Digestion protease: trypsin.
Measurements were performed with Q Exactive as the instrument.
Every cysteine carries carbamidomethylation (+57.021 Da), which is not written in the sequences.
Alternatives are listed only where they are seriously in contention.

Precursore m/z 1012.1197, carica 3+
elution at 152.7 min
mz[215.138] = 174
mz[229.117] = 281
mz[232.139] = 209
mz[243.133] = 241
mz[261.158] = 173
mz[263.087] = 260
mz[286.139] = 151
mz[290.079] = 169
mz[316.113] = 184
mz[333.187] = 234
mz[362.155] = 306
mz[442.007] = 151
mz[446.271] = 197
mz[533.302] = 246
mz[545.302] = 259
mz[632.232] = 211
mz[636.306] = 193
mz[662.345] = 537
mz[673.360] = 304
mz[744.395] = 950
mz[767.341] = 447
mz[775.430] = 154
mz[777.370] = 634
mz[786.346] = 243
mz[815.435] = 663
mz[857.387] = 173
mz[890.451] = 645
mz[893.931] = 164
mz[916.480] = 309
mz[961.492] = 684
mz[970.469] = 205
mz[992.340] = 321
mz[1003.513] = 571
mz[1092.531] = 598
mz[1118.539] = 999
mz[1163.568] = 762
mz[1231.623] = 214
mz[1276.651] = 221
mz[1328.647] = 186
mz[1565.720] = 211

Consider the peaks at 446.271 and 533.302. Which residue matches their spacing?
Gap: 87.031 | Match: serine (S) | Residue mass: 87.032

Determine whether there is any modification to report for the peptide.
No.

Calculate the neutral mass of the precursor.
Neutral mass: 3033.337 Da; formula: (m/z − 1.00728) × 3.

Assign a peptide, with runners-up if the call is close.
{"MMVYLEPSSDNMACEIAMALDESLTGR": "firm, 99%"}

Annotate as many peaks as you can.
215.138 [int. LT]; 229.117 [int. LD]; 232.139 [y2]; 243.133 [int. LE]; 263.087 [b2]; 290.079 [int. CE]; 333.187 [y3]; 362.155 [b3]; 446.271 [y4]; 533.302 [y5]; 632.232 [int. PSSDNM]; 662.345 [y6]; 767.341 [b6]; 777.370 [y7]; 890.451 [y8]; 961.492 [y9]; 1092.531 [y10]; 1163.568 [y11]; 1276.651 [y12]; 1565.720 [y14]

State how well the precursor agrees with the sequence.
Calculation gives m/z 1012.1160, hence an error of +3.7 ppm.

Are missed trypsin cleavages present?
Count: 0.